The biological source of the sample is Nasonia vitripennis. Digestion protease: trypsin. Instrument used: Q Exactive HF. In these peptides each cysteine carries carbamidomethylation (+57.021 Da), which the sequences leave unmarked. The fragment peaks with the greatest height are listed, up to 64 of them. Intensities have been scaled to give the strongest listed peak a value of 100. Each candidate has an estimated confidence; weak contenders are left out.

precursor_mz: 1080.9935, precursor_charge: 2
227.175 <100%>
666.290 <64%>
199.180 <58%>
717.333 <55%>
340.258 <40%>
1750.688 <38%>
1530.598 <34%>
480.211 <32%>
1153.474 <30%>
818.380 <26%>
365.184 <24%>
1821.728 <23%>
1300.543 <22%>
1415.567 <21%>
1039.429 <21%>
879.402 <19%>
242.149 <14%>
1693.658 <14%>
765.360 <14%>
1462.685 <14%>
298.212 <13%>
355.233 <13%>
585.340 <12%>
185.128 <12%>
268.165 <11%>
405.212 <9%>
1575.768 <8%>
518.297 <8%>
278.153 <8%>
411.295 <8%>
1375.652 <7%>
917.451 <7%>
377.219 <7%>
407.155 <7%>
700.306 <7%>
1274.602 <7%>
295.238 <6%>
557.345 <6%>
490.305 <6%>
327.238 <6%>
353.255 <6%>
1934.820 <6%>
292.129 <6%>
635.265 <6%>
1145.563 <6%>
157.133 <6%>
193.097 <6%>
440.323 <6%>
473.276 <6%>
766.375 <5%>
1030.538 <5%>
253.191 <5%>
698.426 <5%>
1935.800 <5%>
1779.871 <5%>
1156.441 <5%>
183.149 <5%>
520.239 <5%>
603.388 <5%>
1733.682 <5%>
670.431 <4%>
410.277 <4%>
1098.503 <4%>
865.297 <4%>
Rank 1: LLLAGYDDFNCNVWDSMK (almost certain)
Intensity explained: 68%
Fragment assignments:
mz,ion
227.18,b2
666.29,y5
199.18,a2
340.26,b3
1750.69,y14
1530.60,y12
480.21,y4
1153.47,y9
365.18,y3
1821.73,y15
1300.54,y10
1415.57,y11
1039.43,y8
879.40,y7
242.15,LAG internal
1693.66,y13
765.36,y6
298.21,LLA internal
355.23,LLAG internal
185.13,LA internal
405.21,LAGY internal
278.15,y2
411.30,b4
407.16,AGYD internal
292.13,AGY internal
157.13,LA-CO internal